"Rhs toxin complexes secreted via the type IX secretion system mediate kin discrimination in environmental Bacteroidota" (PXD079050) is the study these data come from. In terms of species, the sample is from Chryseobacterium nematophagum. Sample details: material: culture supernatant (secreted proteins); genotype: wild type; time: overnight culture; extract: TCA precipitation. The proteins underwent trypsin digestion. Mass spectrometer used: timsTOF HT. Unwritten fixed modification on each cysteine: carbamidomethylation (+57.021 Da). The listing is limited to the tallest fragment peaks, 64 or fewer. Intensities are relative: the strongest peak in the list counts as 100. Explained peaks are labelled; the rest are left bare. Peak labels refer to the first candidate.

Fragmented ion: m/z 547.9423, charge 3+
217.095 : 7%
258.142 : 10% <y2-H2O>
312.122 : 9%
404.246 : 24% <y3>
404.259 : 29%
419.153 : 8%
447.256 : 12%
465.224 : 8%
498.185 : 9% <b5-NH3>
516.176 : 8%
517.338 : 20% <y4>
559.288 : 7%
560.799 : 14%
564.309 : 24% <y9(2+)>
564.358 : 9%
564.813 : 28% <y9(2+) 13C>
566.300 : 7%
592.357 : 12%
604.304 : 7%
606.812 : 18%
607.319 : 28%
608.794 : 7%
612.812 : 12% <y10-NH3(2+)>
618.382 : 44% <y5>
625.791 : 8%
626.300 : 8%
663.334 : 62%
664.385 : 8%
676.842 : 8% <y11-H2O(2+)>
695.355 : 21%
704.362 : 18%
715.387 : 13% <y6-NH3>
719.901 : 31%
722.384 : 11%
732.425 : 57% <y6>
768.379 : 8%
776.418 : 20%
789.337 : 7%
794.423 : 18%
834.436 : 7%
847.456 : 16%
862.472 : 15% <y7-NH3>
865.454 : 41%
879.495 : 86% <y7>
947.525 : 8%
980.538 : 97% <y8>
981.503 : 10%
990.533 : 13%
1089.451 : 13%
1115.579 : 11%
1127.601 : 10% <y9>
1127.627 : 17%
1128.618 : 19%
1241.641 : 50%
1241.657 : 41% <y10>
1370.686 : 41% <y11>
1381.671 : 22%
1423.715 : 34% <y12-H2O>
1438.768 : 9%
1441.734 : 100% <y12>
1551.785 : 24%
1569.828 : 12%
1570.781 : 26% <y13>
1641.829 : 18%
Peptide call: AEAENFTFNTIKEK - 99%
Molecular formula: C73H112N18O25 | Calculated monoisotopic mass: 1640.8046 Da | Intensity explained: 50% | Backbone bonds with an ion: 11 of 13 | Source protein: Uncharacterized protein (D1632_13200, A0A3M7L9A7) | Species: Chryseobacterium nematophagum | Precursor neutral mass: 1640.805 Da | Order not shown by the fragments: K12-K14